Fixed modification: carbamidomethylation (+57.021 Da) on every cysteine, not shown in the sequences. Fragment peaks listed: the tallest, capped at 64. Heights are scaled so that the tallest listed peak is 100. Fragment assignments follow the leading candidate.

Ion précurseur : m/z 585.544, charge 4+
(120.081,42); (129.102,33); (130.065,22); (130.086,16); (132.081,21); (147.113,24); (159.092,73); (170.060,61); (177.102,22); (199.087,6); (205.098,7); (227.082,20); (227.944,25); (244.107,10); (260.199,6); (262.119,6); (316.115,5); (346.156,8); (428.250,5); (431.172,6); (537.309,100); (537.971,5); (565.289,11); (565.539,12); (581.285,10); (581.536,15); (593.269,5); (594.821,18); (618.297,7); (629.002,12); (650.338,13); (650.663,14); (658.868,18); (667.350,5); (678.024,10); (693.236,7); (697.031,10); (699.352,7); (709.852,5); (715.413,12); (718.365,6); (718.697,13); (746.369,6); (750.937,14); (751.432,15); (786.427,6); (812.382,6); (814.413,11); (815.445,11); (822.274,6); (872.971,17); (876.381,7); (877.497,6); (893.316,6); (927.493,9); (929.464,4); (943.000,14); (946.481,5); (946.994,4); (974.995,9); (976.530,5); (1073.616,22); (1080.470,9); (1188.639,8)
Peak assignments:
mz,ion
120.081,Imm-F
129.102,y(1)-18
130.086,y(1)-17
147.113,y(1)
159.092,Imm-W
177.102,internal GF-28
205.098,internal GF
244.107,b(2)
260.199,y(2)
262.119,internal GFG
316.115,internal DEA
428.250,internal ALKD
537.309,y(9)^2
581.285,prec-17^4
581.536,prec-17^4 isotope
594.821,y(10)^2
650.338,y(17)^3
658.868,y(11)^2
667.350,internal PVGREQ
699.352,y(18)^3
715.413,y(12)^2
718.365,y(19)^3
718.697,y(19)^3 isotope
750.937,y(13)^2
815.445,y(14)^2
872.971,y(15)^2
877.497,y(7)
943.000,y(17)-64^2
946.481,y(16)^2
974.995,y(17)^2
1073.616,y(9)
1188.639,y(10)
Candidate: WGFGM(ox)DEALKDPVGREQFLK
Reliability: 0.99
Other possibilities: none in contention
PTMs: oxidation on M5
Explained intensity: 61%
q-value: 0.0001
Order not shown by the fragments: P12-V13, G14-F18

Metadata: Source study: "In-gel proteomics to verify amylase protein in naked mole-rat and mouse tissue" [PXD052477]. Organisms in this study: Mus musculus and Heterocephalus glaber. The peptides come from proteins digested with trypsin. Spectra were acquired by HCD fragmentation; the instrument was Orbitrap Exploris 480.